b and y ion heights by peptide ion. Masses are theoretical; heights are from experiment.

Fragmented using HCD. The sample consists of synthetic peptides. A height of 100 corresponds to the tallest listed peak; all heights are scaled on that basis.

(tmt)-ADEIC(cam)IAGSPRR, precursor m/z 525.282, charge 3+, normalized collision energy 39
```text
175.12[54.00] [y1]
214.64[3.00] [y3^2]
258.16[6.00] [y4^2]
286.67[6.00] [y5^2]
301.21[4.00] [b1]
322.19[14.00] [y6^2]
378.73[7.00] [y7^2]
416.23[33.01] [b2]
428.27[8.00] [y3]
458.74[12.00] [y8^2]
515.28[14.00] [y9^2]
545.28[100.00] [b3]
572.33[23.00] [y5]
579.81[13.00] [y10^2]
637.32[6.00] [y11^2]
643.36[35.01] [y6]
658.36[79.00] [b4]
700.36[10.00] [b11^2]
756.45[8.00] [y7]
818.39[45.00] [b5]
916.48[4.00] [y8]
931.48[8.00] [b6]
```

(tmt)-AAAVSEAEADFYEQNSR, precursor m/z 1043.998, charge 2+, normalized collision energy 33
```text
175.12[16.00] [y1]
262.15[4.00] [y2]
301.21[54.00] [b1]
372.24[58.98] [b2]
443.28[100.00] [b3]
504.25[26.00] [y4]
542.35[58.01] [b4]
629.38[18.01] [b5]
758.42[33.01] [b6]
796.36[5.00] [y6]
829.46[16.00] [b7]
943.43[75.98] [y7]
958.50[20.00] [b8]
1029.54[9.00] [b9]
1129.49[23.00] [y9]
1144.57[30.00] [b10]
1258.53[9.00] [y10]
1291.64[12.00] [b11]
1329.57[17.00] [y11]
1458.61[4.00] [y12]
1545.65[28.00] [y13]
1583.74[4.00] [b13]
1644.71[11.00] [y14]
1715.75[5.00] [y15]
1786.79[5.00] [y16]
```

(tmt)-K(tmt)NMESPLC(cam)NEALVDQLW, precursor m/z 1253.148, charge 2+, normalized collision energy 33
```text
205.10[4.00] [y1]
318.18[5.00] [y2]
587.43[5.00] [b1]
701.47[3.00] [b2]
709.88[8.00] [b8^2]
766.90[14.00] [b9^2]
831.42[56.98] [b10^2]
866.94[100.00] [b11^2]
923.48[60.99] [b12^2]
961.55[13.00] [b4]
973.02[21.00] [b13^2]
973.50[12.00] [y8]
1030.53[38.99] [b14^2]
1048.59[14.00] [b5]
1094.56[17.00] [b15^2]
1151.10[6.00] [b16^2]
1258.72[7.00] [b7]
1418.75[2.00] [b8]
1532.80[2.00] [b9]
1661.84[2.00] [b10]
1732.88[2.00] [b11]
```

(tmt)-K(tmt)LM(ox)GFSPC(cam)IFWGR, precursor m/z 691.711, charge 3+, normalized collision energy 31
```text
175.12[41.99] [y1]
232.14[9.00] [y2]
294.22[25.00] [b1^2]
350.76[38.99] [b2^2]
418.22[15.00] [y3]
424.28[28.00] [b3^2]
452.79[18.99] [b4^2]
468.23[31.01] [y7^2]
511.75[8.00] [y8^2]
526.32[48.00] [b5^2]
565.29[22.00] [y4]
569.84[71.00] [b6^2]
587.43[8.00] [b1]
678.37[23.00] [y5]
698.38[47.00] [b8^2]
754.92[62.01] [b9^2]
828.46[56.98] [b10^2]
838.40[17.00] [y6]
935.46[100.00] [y7]
950.01[18.99] [b12^2]
1022.49[50.00] [y8]
1138.67[9.00] [b6]
1169.56[15.00] [y9]
1226.58[38.99] [y10]
1486.70[8.00] [y12]
```

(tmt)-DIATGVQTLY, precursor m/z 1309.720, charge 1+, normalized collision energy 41
```text
345.20[100.00] [b1]
458.28[41.99] [b2]
529.32[36.01] [b3]
630.37[18.99] [b4]
687.39[33.01] [b5]
786.46[8.00] [b6]
914.51[4.00] [b7]
```

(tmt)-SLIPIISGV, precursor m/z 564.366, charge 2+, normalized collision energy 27
```text
118.09[10.00] [y1]
175.11[17.00] [y2]
262.14[39.99] [y3]
375.22[10.00] [y4]
430.29[5.00] [b2]
543.37[62.01] [b3]
585.36[9.00] [y6]
640.42[1.00] [b4]
753.51[100.00] [b5]
866.59[49.00] [b6]
953.62[7.00] [b7]
1010.64[4.00] [b8]
```

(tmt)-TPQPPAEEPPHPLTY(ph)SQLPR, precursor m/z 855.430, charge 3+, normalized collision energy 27
```text
175.12[2.00] [y1]
272.17[13.00] [y2]
331.22[18.99] [b1]
385.26[2.00] [y3]
556.33[18.99] [b3]
577.78[10.00] [y9^2]
600.35[1.00] [y5]
646.31[6.00] [y10^2]
694.84[3.00] [y11^2]
705.86[33.01] [b11^2]
743.37[100.00] [y12^2]
754.39[1.00] [b12^2]
807.89[3.00] [y13^2]
810.93[5.00] [b13^2]
821.47[2.00] [b6]
843.38[2.00] [y6]
861.46[1.00] [b14^2]
872.41[1.00] [y14^2]
944.42[4.00] [y7]
950.51[9.00] [b7]
956.45[3.00] [y16^2]
1004.98[14.00] [y17^2]
1057.51[2.00] [y8]
1079.56[40.99] [b8]
1090.52[2.00] [b17^2]
1117.54[13.00] [y19^2]
1147.06[7.00] [b18^2]
1154.56[29.00] [y9]
1291.62[2.00] [y10]
1388.67[4.00] [y11]
1410.72[2.00] [b11]
1485.72[3.00] [y12]
```

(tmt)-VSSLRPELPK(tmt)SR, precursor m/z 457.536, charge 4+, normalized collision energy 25
```text
175.12[16.00] [y1]
329.24[4.00] [b1]
352.55[10.00] [y7^3]
358.73[6.00] [y4^2]
386.75[41.99] [b5^2]
404.59[3.00] [y8^3]
415.28[29.00] [y5^2]
416.27[5.00] [b2]
442.28[6.00] [y9^3]
479.80[3.00] [y6^2]
499.80[32.01] [b7^2]
500.30[22.00] [y11^3]
503.30[18.99] [b3]
522.66[37.01] [b10^3]
528.32[100.00] [y7^2]
551.67[39.99] [b11^3]
556.34[12.00] [b8^2]
606.37[3.00] [y8^2]
616.39[6.00] [b4]
749.95[4.00] [y11^2]
```

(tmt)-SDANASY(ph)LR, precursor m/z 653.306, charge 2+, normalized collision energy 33
```text
175.12[77.00] [y1]
288.20[8.00] [y2]
317.20[18.99] [b1]
432.23[100.00] [b2]
503.27[15.00] [b3]
531.23[5.00] [y3]
617.31[26.00] [b4]
618.26[12.00] [y4]
688.35[34.01] [b5]
689.30[17.00] [y5]
775.38[20.00] [b6]
803.34[11.00] [y6]
874.38[56.01] [y7]
989.41[12.00] [y8]
1018.41[16.00] [b7]
1131.49[20.00] [b8]
```

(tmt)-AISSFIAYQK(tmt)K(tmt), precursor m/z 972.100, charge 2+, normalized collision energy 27
```text
301.21[71.00] [b1]
376.28[64.01] [y1]
414.29[100.00] [b2]
501.32[45.00] [b3]
548.35[18.01] [y5^2]
588.36[36.01] [b4]
604.89[12.00] [y6^2]
678.43[11.00] [y7^2]
721.94[11.00] [y8^2]
733.53[48.00] [y2]
735.42[60.99] [b5]
765.46[18.01] [y9^2]
784.47[62.99] [b10^2]
822.00[47.00] [y10^2]
848.51[95.02] [b6]
861.59[52.00] [y3]
919.55[79.98] [b7]
1024.66[77.00] [y4]
1082.61[35.01] [b8]
1095.69[96.00] [y5]
1208.78[47.00] [y6]
1210.67[21.00] [b9]
1355.85[24.00] [y7]
1442.88[21.00] [y8]
1529.91[35.01] [y9]
1567.92[11.00] [b10]
1642.99[12.00] [y10]
```

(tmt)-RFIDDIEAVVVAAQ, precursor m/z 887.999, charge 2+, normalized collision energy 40
```text
147.08[32.01] [y1]
218.11[16.00] [y2]
289.15[2.00] [y3]
386.27[5.00] [b1]
388.22[1.00] [y4]
533.34[1.00] [b2]
559.81[85.01] [b7^2]
595.32[100.00] [b8^2]
644.86[29.00] [b9^2]
646.42[1.00] [b3]
694.39[6.00] [b10^2]
761.45[17.00] [b4]
779.45[2.00] [b12^2]
876.48[25.00] [b5]
989.56[4.00] [b6]
1118.60[17.00] [b7]
1189.64[24.00] [b8]
1288.71[9.00] [b9]
1387.78[3.00] [b10]
```

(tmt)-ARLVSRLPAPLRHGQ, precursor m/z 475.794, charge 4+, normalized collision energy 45
```text
147.08[57.13] [y1]
204.10[22.85] [y2]
229.16[57.13] [b2^2]
301.21[37.13] [b1]
304.87[62.84] [b6^3]
335.23[20.00] [b4^2]
341.16[39.99] [y3]
354.20[20.00] [y6^2]
374.92[11.43] [b8^3]
378.75[25.71] [b5^2]
398.59[39.99] [b9^3]
430.95[37.13] [b10^3]
456.80[17.14] [b6^2]
468.64[20.00] [b11^3]
497.26[14.28] [y4]
597.39[14.28] [b9^2]
610.34[37.13] [y5]
702.46[28.56] [b11^2]
707.39[100.00] [y6]
756.49[17.14] [b5]
778.43[22.85] [y7]
875.48[39.99] [y8]
988.57[11.43] [y9]
```

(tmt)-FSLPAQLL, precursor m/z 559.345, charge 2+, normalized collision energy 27
```text
132.10[6.00] [y1]
245.19[40.99] [y2]
377.24[2.00] [b1]
464.27[4.00] [b2]
541.33[5.00] [y5]
577.35[96.00] [b3]
674.41[1.00] [b4]
745.44[39.99] [b5]
873.50[100.00] [b6]
986.59[4.00] [b7]
```

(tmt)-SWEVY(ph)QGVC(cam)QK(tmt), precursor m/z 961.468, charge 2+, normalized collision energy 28
```text
317.20[81.01] [b1]
376.28[81.01] [y1]
503.28[68.99] [b2]
632.32[100.00] [b3]
664.36[81.01] [y3]
731.39[62.01] [b4]
763.43[14.00] [y4]
803.37[8.00] [y10^2]
820.45[58.01] [y5]
948.51[32.01] [y6]
974.42[28.00] [b5]
1102.48[24.00] [b6]
1159.50[8.00] [b7]
1191.54[31.01] [y7]
1258.57[18.01] [b8]
1290.61[22.00] [y8]
1419.65[7.00] [y9]
1605.73[5.00] [y10]
```